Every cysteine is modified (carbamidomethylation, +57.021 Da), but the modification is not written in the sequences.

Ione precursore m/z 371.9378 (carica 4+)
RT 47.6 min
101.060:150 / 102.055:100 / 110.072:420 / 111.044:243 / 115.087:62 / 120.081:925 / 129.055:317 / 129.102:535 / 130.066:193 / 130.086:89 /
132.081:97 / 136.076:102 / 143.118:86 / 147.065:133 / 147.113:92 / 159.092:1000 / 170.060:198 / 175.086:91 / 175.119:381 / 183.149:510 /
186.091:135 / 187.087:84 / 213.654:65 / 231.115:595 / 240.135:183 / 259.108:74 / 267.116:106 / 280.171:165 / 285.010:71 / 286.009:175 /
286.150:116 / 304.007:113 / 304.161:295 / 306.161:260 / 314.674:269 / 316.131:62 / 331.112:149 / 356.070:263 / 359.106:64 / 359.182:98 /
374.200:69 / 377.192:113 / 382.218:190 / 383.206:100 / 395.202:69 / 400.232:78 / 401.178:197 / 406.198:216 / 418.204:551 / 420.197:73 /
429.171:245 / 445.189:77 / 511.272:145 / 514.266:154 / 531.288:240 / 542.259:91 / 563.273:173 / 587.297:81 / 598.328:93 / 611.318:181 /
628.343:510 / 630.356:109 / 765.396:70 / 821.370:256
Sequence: EFWEKHPINER
Conf.: confident, 99%
Not ruled out: n/a
Chemical formula: C68H97N19O19; Theoretical neutral mass: 1483.7208 Da; Precursor mass error: +0.9 ppm; Protein match: Putative tRNA (cytidine(34)-2'-O)-methyltransferase (HCBAA847_1781, A0AAI8MPH8); Taxon: Helicobacter cinaedi; Observed mass: 1483.722 Da; Residues whose order the peaks leave open: E1-K5
Fragment assignments: 175.119 (y1), 304.161 (y2), 418.204 (y3), 531.288 (y4), 628.343 (y5), 314.674 (y5 2+), 765.396 (y6), 383.206 (y6 2+), 286.150 (y2-H2O), 401.178 (y3-NH3), 514.266 (y4-NH3), 611.318 (y5-NH3), 306.161 (y5-NH3 2+), 374.200 (y6-H2O 2+), 259.108 (b2-H2O), 445.189 (b3-H2O), 420.197 (b6-H2O 2+), 102.055 (a1), 316.131 (WE internal), 377.192 (EKH-H2O internal), 395.202 (EKH internal), 110.072 (immonium H), 120.081 (immonium F), 159.092 (immonium W)

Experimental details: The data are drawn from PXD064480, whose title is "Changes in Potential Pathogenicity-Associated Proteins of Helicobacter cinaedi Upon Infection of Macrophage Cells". In terms of species, the sample is from Helicobacter cinaedi CCUG 18818 = ATCC BAA-847. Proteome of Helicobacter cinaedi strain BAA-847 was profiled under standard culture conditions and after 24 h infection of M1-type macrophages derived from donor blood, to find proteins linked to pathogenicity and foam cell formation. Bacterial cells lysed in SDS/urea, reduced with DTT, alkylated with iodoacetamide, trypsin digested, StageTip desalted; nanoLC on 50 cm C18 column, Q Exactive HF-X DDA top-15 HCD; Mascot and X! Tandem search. The protease used was trypsin.